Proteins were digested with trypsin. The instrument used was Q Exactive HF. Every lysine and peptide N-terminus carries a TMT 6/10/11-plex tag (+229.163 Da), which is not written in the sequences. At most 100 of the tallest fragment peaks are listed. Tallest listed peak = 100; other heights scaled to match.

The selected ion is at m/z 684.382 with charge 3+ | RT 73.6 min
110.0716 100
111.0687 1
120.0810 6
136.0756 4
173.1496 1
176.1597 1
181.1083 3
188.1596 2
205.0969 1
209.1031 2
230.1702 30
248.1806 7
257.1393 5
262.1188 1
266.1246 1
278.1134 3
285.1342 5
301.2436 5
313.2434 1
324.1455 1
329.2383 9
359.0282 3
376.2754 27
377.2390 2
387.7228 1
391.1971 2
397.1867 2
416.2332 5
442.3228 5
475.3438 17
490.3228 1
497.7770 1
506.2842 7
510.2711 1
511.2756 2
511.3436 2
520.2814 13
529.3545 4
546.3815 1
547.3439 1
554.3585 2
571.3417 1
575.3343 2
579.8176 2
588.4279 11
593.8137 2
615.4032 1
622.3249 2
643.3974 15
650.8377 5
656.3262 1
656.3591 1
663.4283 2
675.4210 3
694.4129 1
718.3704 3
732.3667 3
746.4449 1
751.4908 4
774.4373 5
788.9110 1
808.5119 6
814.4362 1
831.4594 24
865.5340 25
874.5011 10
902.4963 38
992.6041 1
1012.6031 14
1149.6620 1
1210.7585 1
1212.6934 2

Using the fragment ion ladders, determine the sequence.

Taking the precursor at m/z 684.382 with its charge of 3+, we get a neutral mass of 2050.124 Da.

y ladder (C-terminus first), start = water + proton (19.018):
y1 376.2754: +357.2576 = K(+229.16)
y2 475.3438: +99.0684 = V
y3 588.4279: +113.0841 = L/I
y4 751.4908: +163.0629 = Y
y5 808.5119: +57.0211 = G
y6 865.5340: +57.0221 = G
y7 1012.6031: +147.0691 = F
y8 1149.6620: +137.0589 = H
Subtract the last y ion from the whole peptide (MH+): 901.47 = a gap (residues unknown)

b ions in order from the N-terminus, measured from a proton (1.007):
b1 329.2383: +328.2310 = V with the terminal +229.16
b2 442.3228: +113.0845 = L/I
b3 529.3545: +87.0317 = S
b4 643.3974: +114.0429 = N
b5 774.4373: +131.0399 = M
b6 831.4594: +57.0221 = G
b7 902.4963: +71.0369 = A

Result: VLSNMGAHFGGYLVK, 2050.144 Da (calculated). The steps do not tell L from I, so the letters chosen there are not shown by the ladders.

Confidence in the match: very strong
Matched peaks: y1 +K 376.28, y2 +V 475.34, y3 +L 588.43, y4 +Y 751.49, y5 +G 808.51, y6 +G 865.53, y7 +F 1012.60, y8 +H 1149.66, y8²⁺ 575.33, b1 +V 329.24, b2 +L 442.32, b3 +S 529.35, b4 +N 643.40, b5 +M 774.44, b6 +G 831.46, b7 +A 902.50, b8²⁺ +H 520.28, b9²⁺ +F 593.81, b10²⁺ +G 622.32, b11²⁺ +G 650.84, b12²⁺ +Y 732.37, b13²⁺ +L 788.91, b3-H2O 511.34, b6-NH3 814.44, b8-H2O²⁺ 511.28, a1 301.24, a4 615.40, a5 746.44, a7 874.50, AH-CO internal 181.11, FG internal 205.10, AH internal 209.10, HF-CO internal 257.14, FGG internal 262.12, GAH internal 266.12, GGY internal 278.11, HF internal 285.13, GGYL internal 391.20, H immonium 110.07, F immonium 120.08, Y immonium 136.08, tag ion 230.17